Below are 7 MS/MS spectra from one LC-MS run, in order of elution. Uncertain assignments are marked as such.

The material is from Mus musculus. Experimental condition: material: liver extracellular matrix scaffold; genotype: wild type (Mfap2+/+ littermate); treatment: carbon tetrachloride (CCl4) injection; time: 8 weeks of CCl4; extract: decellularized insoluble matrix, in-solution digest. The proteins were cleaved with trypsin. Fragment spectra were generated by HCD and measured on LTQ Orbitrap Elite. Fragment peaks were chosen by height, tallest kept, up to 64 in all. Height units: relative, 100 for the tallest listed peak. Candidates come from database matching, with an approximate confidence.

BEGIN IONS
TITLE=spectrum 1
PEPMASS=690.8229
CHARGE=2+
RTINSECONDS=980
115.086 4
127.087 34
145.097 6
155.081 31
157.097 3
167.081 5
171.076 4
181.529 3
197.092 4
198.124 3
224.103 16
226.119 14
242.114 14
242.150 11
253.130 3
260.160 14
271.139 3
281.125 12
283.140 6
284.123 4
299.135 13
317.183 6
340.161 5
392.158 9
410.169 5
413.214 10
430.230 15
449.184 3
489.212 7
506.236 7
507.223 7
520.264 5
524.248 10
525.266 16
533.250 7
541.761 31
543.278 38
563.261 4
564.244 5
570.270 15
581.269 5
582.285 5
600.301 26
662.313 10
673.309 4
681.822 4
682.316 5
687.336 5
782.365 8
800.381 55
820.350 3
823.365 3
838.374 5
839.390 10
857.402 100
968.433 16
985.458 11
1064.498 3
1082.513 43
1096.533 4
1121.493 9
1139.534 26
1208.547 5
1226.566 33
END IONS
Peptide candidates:
- GPSGPQGP[Oxidation]SGP[Oxidation]P[Oxidation]GP[Oxidation]K, probability 75%
Fragment annotation: a2 127.09, b2 155.08, internal GP[Oxidation] 171.08, internal PQ-CO 198.12, b3-H2O 224.10, internal PQ 226.12, b3 242.11, y2-H2O 242.15, y2 260.16, a4 271.14, b4-H2O 281.13, internal GPQ 283.14, internal GP[Oxidation]P[Oxidation] 284.12, b4 299.14, y3 317.18, internal GPQG 340.16, y4 430.23, b6-H2O 506.24, b6-NH3 507.22, b6 524.25, y11-NH3++ 533.25, y11++ 541.76, y5 543.28, b7-H2O 563.26, b7-NH3 564.24, y12++ 570.27, b7 581.27, y6 600.30, y14++ 662.31, p-H2O++ 681.82, p-NH3++ 682.32, y7 687.34, y8-H2O 782.37, y8 800.38, b10 838.37, y9-H2O 839.39, y9 857.40, y10-NH3 968.43, y10 985.46, y11-H2O 1064.50, y11 1082.51, b13 1121.49, y12 1139.53, y13-H2O 1208.55, y13 1226.57

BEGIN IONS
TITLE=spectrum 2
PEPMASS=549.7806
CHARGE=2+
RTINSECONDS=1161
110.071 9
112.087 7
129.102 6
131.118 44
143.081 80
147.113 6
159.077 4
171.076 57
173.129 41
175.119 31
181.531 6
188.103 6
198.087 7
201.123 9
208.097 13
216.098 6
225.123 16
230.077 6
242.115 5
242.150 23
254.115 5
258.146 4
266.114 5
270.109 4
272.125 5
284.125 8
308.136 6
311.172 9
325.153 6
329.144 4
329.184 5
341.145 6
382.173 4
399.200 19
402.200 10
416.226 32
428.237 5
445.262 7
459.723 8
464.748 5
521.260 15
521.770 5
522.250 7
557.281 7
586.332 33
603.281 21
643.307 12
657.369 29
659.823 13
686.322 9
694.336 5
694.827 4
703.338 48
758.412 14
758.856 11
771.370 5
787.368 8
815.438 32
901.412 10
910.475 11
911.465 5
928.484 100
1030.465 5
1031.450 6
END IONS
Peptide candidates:
- GP[Oxidation]P[Oxidation]GTAGIP[Oxidation]GAR, probability 75%
Fragment annotation: imm. R-NH3 112.09, a2 143.08, internal GT 159.08, b2 171.08, y1 175.12, internal P[Oxidation]GA 242.12, internal AGI 242.15, internal P[Oxidation]GT-H2O 254.12, b3-H2O 266.11, internal P[Oxidation]GT 272.13, b3 284.13, y7++ 329.18, b4 341.15, y4-NH3 399.20, y4 416.23, y10++ 464.75, y6 586.33, y7 657.37, y8 758.41, y9 815.44, y10-H2O 910.48, y10-NH3 911.47, y10 928.48

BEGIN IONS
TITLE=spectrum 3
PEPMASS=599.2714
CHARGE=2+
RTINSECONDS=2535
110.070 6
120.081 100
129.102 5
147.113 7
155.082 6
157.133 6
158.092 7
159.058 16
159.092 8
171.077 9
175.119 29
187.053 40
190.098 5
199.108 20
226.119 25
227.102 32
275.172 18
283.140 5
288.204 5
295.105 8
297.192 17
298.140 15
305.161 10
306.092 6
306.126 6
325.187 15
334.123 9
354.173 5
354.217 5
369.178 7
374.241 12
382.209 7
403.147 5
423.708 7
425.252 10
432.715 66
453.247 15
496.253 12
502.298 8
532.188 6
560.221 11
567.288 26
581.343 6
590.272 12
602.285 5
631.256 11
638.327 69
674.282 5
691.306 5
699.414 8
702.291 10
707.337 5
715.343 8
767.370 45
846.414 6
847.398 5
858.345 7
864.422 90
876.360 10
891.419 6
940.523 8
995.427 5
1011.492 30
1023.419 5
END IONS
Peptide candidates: unassigned

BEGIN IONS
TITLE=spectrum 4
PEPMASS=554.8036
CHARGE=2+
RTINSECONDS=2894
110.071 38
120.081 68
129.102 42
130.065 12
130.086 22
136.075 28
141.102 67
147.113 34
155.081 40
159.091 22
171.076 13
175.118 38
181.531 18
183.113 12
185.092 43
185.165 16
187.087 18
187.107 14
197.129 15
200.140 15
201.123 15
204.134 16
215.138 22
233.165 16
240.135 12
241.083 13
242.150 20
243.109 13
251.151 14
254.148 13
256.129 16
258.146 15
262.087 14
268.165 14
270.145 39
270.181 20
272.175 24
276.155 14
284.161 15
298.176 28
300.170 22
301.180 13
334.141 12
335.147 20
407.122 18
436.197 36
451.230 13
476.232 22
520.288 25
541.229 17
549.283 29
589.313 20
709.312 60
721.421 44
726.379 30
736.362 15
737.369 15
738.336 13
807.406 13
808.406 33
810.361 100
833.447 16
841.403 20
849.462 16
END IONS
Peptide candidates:
- [Formyl]-QLLHLAEEK, probability 85%
Chemical formula: C49H81N13O16; Precursor mass error: +0.2 ppm
Fragment annotation: imm. H 110.07, y1-H2O 129.10, y1-NH3 130.09, y1 147.11, a2 242.15, y2-H2O 258.15, b2 270.15, y2 276.16, y4 476.23, b4 520.29, y5 589.31, y6 726.38, b7 833.45

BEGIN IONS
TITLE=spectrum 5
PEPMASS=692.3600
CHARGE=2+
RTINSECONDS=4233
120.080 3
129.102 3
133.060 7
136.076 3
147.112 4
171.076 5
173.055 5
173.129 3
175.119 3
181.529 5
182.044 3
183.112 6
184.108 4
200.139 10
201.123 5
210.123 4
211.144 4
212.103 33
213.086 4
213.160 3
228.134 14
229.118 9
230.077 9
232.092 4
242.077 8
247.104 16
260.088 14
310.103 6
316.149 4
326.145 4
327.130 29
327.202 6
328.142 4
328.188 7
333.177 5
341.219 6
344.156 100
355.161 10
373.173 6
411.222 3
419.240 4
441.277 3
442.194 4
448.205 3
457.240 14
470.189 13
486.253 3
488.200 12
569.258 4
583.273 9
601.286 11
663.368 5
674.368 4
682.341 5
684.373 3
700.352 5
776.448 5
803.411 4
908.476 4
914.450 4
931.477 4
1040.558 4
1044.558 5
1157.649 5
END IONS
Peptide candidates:
- DGSIDLVINLPNN, probability 99%
Chemical formula: C59H98N16O22; Precursor mass error: +0.9 ppm; Specificity: one end was not made by the enzyme
Fragment annotation: y1 133.06, b2 173.06, internal SI-CO 173.13, internal SI-H2O 183.11, internal PN-CO 184.11, internal IN-CO 200.14, internal SI 201.12, internal LP 211.14, internal PN 212.10, internal LV 213.16, internal IN 228.13, internal ID 229.12, y2-NH3 230.08, a3 232.09, b3-H2O 242.08, y2 247.10, b3 260.09, internal SID 316.15, y3-H2O 326.15, y3-NH3 327.13, internal VIN 327.20, internal DLV 328.19, internal INL 341.22, y3 344.16, b4-H2O 355.16, b4 373.17, y4 457.24, b5-H2O 470.19, b5 488.20, b6-H2O 583.27, b6 601.29, b7-H2O 682.34, y6 684.37, b7 700.35, b10 1040.56

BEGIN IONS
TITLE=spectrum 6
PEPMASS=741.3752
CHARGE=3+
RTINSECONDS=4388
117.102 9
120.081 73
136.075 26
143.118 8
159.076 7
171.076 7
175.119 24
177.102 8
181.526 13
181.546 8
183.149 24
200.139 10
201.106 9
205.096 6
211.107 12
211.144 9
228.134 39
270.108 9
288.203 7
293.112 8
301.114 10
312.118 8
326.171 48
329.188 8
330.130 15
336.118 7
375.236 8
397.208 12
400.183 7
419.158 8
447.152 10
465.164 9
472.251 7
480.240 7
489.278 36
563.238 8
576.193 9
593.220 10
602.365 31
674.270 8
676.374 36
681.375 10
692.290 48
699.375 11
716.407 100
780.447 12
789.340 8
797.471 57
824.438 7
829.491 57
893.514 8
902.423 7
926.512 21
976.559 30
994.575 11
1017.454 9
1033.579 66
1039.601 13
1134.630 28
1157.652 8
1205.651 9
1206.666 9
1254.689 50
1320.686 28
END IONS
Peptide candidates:
- VQGDYEPIDATGFININSLR, probability 99%
Chemical formula: C98H152N26O33; Precursor mass error: +1.0 ppm; Specificity: one end was not made by the enzyme
Fragment annotation: imm. F 120.08, imm. Y 136.08, internal TG 159.08, y1 175.12, internal GF-CO 177.10, internal PI-CO 183.15, a2 200.14, internal GF 205.10, b2-NH3 211.11, internal PI 211.14, b2 228.13, y2 288.20, internal YE 293.11, internal QGD 301.11, internal PID 326.17, internal GDY 336.12, y3 375.24, internal PIDA 397.21, b4 400.18, internal GDYE 465.16, y4-NH3 472.25, y4 489.28, b5 563.24, y5 602.37, b6-H2O 674.27, b6 692.29, y6-NH3 699.38, y6 716.41, b7 789.34, y7 829.49, b8 902.42, y8 976.56, b9 1017.45, y9 1033.58, y10 1134.63, y11 1205.65, y12 1320.69

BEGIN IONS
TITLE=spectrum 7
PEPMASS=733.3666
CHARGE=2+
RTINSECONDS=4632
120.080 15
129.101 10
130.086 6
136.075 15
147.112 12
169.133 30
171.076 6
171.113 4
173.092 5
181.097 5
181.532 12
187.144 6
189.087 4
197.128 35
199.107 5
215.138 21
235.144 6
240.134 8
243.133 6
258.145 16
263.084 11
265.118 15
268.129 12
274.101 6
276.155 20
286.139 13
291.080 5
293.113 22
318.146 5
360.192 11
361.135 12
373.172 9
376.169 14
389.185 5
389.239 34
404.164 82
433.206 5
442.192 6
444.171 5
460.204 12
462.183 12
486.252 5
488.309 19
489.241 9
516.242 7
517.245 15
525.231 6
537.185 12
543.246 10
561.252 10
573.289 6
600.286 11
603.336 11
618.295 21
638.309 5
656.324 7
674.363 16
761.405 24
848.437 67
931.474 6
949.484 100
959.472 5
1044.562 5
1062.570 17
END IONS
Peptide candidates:
- C[Pyro-carbamidomethyl]FLLTSSADVIEK, probability 75%
Fragment annotation: imm. F 120.08, y1-H2O 129.10, y1-NH3 130.09, y1 147.11, internal TS-H2O 171.08, internal LT-CO 187.14, internal TS 189.09, internal LT-H2O 197.13, internal LT 215.14, internal IE 243.13, y2-H2O 258.15, a2 263.08, internal SAD 274.10, y2 276.16, internal ADV 286.14, b2 291.08, internal SSAD 361.14, internal SADV 373.17, a3 376.17, y3 389.24, b3 404.16, y4 488.31, b4 517.25, b5-H2O 600.29, y5 603.34, b5 618.30, y7 761.41, y8 848.44, y9-H2O 931.47, y9 949.48, y10-H2O 1044.56, y10 1062.57